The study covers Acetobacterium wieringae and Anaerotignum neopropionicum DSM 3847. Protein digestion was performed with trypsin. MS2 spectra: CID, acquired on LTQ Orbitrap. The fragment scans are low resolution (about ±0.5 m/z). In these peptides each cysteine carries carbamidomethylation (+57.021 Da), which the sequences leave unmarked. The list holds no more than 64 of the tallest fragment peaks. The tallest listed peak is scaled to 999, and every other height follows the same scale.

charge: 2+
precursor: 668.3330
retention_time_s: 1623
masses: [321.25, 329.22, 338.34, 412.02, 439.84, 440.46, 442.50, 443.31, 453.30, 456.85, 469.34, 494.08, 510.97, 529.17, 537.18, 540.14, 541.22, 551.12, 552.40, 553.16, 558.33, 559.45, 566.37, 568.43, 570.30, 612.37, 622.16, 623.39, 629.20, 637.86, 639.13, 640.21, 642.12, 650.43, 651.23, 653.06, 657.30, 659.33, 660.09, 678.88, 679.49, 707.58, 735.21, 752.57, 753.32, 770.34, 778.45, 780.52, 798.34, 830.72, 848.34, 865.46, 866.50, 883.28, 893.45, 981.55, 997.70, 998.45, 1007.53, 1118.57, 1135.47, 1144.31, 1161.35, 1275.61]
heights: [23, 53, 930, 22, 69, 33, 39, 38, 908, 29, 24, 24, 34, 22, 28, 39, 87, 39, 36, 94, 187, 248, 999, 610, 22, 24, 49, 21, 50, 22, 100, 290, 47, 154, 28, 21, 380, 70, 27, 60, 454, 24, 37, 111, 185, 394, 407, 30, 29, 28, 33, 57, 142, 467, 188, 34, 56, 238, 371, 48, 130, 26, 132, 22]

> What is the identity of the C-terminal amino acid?
That is arginine (R).

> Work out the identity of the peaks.
338.34 y2 +YR, 453.30 y3 +D, 566.37 y4 +I, 679.49 y5 +I, 778.45 y6 +V, 893.45 y7 +D, 1007.53 y8 +N, 1135.47 y9 +Q, 568.43 y9++, 329.22 b3 +AEQ, 558.33 b5 +ND, 657.30 b6 +V, 770.34 b7 +I, 883.28 b8 +I, 998.45 b9 +D, 1161.35 b10 +Y, 321.25 y2-NH3, 1118.57 y9-NH3, 559.45 y9-H2O++, 540.14 b5-H2O, 541.22 b5-NH3, 639.13 b6-H2O, 640.21 b6-NH3, 753.32 b7-NH3, 865.46 b8-H2O, 866.50 b8-NH3, 981.55 b9-NH3, 659.33 prec-H2O++

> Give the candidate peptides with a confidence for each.
* AEQNDVIIDYR: 0.99

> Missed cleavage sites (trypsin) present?
Zero.